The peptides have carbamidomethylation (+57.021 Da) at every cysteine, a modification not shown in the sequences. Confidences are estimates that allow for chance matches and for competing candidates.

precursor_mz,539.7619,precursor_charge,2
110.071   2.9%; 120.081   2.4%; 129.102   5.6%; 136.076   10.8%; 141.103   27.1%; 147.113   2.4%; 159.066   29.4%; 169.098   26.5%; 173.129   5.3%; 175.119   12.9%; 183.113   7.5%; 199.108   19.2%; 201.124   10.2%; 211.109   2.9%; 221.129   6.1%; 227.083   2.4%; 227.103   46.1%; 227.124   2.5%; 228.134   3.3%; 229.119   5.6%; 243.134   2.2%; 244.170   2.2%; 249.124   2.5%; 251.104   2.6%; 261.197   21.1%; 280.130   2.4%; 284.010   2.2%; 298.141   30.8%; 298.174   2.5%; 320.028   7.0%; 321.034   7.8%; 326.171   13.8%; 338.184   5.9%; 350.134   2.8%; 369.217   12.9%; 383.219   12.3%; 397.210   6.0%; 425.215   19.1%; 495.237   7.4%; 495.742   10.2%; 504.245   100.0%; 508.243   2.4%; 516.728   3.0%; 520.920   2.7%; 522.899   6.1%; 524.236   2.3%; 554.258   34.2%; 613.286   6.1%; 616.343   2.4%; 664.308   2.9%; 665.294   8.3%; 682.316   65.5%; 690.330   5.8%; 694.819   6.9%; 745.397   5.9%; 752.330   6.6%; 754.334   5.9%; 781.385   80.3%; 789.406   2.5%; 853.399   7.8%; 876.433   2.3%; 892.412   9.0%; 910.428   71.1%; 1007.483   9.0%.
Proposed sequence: APEVQESYR
Certainty: 99%
PTMs: none
Formula: C46H71N13O17
Calculated mass: 1077.5091 Da
Mass error: +0.1 ppm
Matched intensity: 76%
Backbone bonds with an ion: 8 of 8
Species: Homo sapiens
Observed mass: 1077.509 Da
Order not shown by the fragments: none
Annotated peaks: y8++ (504.25); y6+ (781.39); y7+ (910.43); y5+ (682.32); internal PE (227.10); y4+ (554.26); b3+ (298.14); a2+ (141.10); b2+ (169.10); internal PE-CO (199.11); y3+ (425.22); internal PEV (326.17); a4+ (369.22); y1+ (175.12); imm(Y) (136.08); internal EV-CO (201.12); y7-H2O+ (892.41); y8+ (1007.48); y5-NH3+ (665.29); y8-H2O++ (495.24); b4+ (397.21); y2+ (338.18); internal EV (229.12); internal VQ (228.13); internal EV-H2O (211.11); y5-H2O+ (664.31); internal SY (251.10); b3-H2O+ (280.13); b5-NH3+ (508.24)

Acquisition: Sample origin: Homo sapiens. Ion dissociation was performed by HCD.